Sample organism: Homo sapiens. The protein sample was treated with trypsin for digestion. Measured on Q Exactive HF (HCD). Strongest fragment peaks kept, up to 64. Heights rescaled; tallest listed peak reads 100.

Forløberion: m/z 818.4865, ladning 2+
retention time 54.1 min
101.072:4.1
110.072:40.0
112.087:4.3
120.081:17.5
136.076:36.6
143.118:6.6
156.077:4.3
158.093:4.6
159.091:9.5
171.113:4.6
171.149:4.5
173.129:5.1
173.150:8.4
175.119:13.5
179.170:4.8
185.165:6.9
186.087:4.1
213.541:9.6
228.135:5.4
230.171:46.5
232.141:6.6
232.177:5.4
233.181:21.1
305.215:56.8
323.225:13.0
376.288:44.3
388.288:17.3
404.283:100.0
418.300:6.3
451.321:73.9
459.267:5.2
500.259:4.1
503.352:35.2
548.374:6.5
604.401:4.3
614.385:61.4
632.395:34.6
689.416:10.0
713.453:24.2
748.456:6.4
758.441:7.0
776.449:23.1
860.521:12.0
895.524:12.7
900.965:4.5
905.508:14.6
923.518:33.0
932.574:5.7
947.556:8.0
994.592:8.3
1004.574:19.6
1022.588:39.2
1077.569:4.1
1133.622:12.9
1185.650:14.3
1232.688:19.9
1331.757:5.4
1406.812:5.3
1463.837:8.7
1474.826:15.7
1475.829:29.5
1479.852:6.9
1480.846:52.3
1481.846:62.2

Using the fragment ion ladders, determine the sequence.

The precursor is at m/z 818.4865, its charge is 2+, and its neutral mass is 1634.958 Da.

Start at 19.018 (water plus a proton) and follow the y series from the C-terminus:
y1 451.321: +432.303 = K(+304.21)
y2 614.385: +163.064 = Y
y3 713.453: +99.068 = V
y4 860.521: +147.068 = F
y5 947.556: +87.035 = S
y6 1004.574: +57.018 = G
y7 1133.622: +129.048 = E
y8 1232.688: +99.066 = V
Spacing between the final y ion and MH+: 403.28 = V with the terminal +304.21

Start at 1.007 (a proton) and follow the b series from the N-terminus:
b1 404.283: +403.276 = V with the terminal +304.21
b2 503.352: +99.069 = V
b3 632.395: +129.043 = E
b4 689.416: +57.021 = G
b5 776.449: +87.033 = S
b6 923.518: +147.069 = F
b7 1022.588: +99.070 = V
b8 1185.650: +163.062 = Y
MH+ - H2O - last b ion: 432.31 = K(+304.21)

Matched to [TMTpro]-VVEGSFVYK[TMTpro], 1634.953 Da calc.

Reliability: high
Peaks accounted for: {"F immonium": 120.08, "Y immonium": 136.08, "whole tag": 305.22, "a1": 376.29, "b1": 404.28, "y1": 451.32, "b2": 503.35, "a3": 604.40, "y2": 614.39, "b3": 632.40, "b4": 689.42, "y3": 713.45, "a5": 748.46, "b5-H2O": 758.44, "b5": 776.45, "y4": 860.52, "a6": 895.52, "b6-H2O": 905.51, "b6": 923.52, "y5": 947.56, "a7": 994.59, "y6": 1004.57, "b7": 1022.59, "y7": 1133.62, "b8": 1185.65, "y8": 1232.69}